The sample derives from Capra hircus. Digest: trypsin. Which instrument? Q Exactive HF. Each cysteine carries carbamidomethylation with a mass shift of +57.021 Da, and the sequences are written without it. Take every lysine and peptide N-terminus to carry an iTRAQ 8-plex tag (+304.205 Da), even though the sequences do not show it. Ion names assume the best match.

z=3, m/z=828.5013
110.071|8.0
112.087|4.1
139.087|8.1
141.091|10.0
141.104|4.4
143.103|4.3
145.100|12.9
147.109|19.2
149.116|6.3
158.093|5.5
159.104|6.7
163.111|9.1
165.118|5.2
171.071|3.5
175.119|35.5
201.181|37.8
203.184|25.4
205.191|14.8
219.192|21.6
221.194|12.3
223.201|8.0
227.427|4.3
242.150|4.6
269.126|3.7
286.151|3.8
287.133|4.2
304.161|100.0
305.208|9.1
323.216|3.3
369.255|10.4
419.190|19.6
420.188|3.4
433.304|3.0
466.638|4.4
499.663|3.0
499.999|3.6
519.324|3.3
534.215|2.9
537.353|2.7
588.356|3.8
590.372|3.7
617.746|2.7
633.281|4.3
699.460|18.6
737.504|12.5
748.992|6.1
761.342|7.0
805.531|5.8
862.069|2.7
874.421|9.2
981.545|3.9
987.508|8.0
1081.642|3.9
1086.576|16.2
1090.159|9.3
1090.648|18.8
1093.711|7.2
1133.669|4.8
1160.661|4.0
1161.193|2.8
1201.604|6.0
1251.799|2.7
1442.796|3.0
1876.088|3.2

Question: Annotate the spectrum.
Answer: y1 +R = 175.119, y2 +E = 304.161, y3 +D = 419.190, y4 +D = 534.215, y5 +V = 633.281, y6 +Q = 761.342, y7 +L = 874.421, y8 +L = 987.508, y9 +V = 1086.576, y10 +D = 1201.604, b1 +K = 737.504, b1++ = 369.255, b4++ +LKD = 699.460, b5++ +V = 748.992, b6++ +L = 805.531, b7++ +L = 862.069, y1-NH3 = 158.093, y2-H2O = 286.151, y2-NH3 = 287.133, int. LQ = 242.150, imm R-NH3 = 112.087

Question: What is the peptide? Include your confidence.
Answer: KLKDVLLQVDDER - 99%

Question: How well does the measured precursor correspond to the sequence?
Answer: We calculate m/z 828.5035, so the error is -2.7 ppm.

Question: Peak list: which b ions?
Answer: b1, b4, b5, b6 and b7.

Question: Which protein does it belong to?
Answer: Myosin-9 (A0A8C2N6Z5), residues 1930 to 1942 (not unique: other genes encoding it, 5).

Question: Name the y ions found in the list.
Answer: y1, y2, y3, y4, y5, y6, y7, y8, y9 and y10.